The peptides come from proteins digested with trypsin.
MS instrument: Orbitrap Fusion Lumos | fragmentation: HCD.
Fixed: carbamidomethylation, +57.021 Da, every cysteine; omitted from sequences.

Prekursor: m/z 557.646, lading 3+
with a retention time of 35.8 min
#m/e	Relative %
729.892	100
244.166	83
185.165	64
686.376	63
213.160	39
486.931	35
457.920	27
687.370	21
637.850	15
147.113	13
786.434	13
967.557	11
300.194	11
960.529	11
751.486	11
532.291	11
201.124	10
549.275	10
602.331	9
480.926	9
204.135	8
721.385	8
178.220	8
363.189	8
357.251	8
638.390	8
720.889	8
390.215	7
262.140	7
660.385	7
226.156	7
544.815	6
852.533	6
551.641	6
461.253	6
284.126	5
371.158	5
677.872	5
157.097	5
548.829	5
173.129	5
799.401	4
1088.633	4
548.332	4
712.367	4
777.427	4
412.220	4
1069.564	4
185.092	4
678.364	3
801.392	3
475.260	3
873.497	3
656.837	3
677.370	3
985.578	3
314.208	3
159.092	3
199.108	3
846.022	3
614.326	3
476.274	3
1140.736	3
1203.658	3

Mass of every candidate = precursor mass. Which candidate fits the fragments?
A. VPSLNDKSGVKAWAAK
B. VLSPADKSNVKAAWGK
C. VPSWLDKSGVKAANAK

Choice B, VLSPADKSNVKAAWGK. A count of matched b and y ions gives 4 for A, 18 for B and 4 for C.

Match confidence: 99%
Fragment ions:
y1	147.113
y2	204.135
y3	390.215
y4	461.253
y5	532.291
y6	660.385
y8	873.497
y9	960.529
y10	1088.633
y10++	544.815
y11	1203.658
y11++	602.331
y12++	637.850
y13++	686.376
y13+++	457.920
y14++	729.892
y14+++	486.931
y15++	786.434
b2	213.160
b3	300.194
y13-H2O++	677.370
y14-H2O++	720.889
y14-NH3++	721.385
y15-H2O++	777.427
a2	185.165
p-H2O+++	551.641
internal-SP-CO	157.097
internal-LS-CO	173.129
internal-SP	185.092
internal-LS	201.124
internal-PAD	284.126
internal-SPAD	371.158
internal-PADK	412.220
imm. W	159.092
y13-H2O++ isotope	677.872